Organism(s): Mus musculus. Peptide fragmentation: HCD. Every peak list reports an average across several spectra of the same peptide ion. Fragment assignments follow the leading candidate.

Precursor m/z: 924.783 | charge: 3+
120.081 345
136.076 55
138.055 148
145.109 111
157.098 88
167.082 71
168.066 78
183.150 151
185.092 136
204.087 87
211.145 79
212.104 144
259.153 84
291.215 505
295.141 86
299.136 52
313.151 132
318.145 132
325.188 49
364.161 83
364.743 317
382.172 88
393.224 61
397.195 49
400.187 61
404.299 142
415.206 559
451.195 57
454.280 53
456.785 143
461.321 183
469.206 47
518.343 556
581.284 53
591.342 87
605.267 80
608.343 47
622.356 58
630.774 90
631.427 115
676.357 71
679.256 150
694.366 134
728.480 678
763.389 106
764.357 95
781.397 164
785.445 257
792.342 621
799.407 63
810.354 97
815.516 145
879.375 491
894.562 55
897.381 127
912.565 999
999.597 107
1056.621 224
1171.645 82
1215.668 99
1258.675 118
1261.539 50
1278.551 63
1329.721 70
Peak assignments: y(8) at 912.565 | y(6) at 728.480 | b(6)-H2O at 792.342 | b(3)-H3PO4 at 415.206 | y(4) at 518.343 | y(1) at 291.215 | b(7)-H2O at 879.375 | F immonium at 120.081 | y(6)++ at 364.743 | y(10) at 1056.621 | y(3) at 461.321 | internal PL-CO at 183.150 | b(5)-H2O at 679.256 | y(7) at 815.516 | internal PN at 212.104 | y(8)++ at 456.785 | y(2) at 404.299 | internal PS at 185.092 | internal PNT at 313.151 | b(7) at 897.381 | y(12) at 1258.675 | y(5) at 631.427 | tag ion at 145.109 | y(9) at 999.597 | b(6) at 810.354 | internal PS-CO at 157.098 | internal PNT-H2O at 295.141 | b(1) at 259.153 | y(11) at 1171.645 | internal PL at 211.145 | internal PS-H2O at 167.082 | y(13) at 1329.721 | b(11)-H2O at 1278.551 | b(7)-H3PO4 at 799.407 | internal SPNT at 400.187 | y(8)-H2O at 894.562 | internal SPN at 299.136 | internal PLGG at 325.188
Proposed peptides:
1. (itraq4)-NSS(ph)PSISPNTSFASDGSPSPLGGIK(itraq4), moderate
2. (itraq4)-NS(ph)SPSISPNTSFASDGSPSPLGGIK(itraq4), very weak
Protein: 5'-3' exoribonuclease 2 (Xrn2, Q9DBR1); Organism: Mus musculus